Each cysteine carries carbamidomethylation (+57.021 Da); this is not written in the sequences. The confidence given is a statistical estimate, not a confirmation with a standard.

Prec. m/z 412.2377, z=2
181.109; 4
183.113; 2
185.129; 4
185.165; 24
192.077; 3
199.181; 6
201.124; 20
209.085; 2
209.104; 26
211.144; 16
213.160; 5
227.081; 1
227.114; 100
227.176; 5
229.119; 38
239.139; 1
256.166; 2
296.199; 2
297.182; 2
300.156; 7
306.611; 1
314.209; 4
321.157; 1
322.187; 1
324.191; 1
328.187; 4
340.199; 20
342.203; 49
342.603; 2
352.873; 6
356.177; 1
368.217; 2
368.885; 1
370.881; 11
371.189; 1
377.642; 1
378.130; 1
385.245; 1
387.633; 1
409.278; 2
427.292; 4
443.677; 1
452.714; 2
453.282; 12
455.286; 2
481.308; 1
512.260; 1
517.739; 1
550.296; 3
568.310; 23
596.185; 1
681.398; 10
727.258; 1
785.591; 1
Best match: LAALDLHA 80%; alternatively anything else 20%
Precursor neutral mass: 822.461 Da
Assigned peaks: 227.114 -> y2; 340.199 -> y3; 568.310 -> y5; 185.129 -> b2; 256.166 -> b3; 209.104 -> y2-H2O; 322.187 -> y3-H2O; 550.296 -> y5-H2O; 300.156 -> int(ALD); 342.203 -> int(LDL)

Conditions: Digestion was done with trypsin. Instrument: Q Exactive (fragmentation by HCD).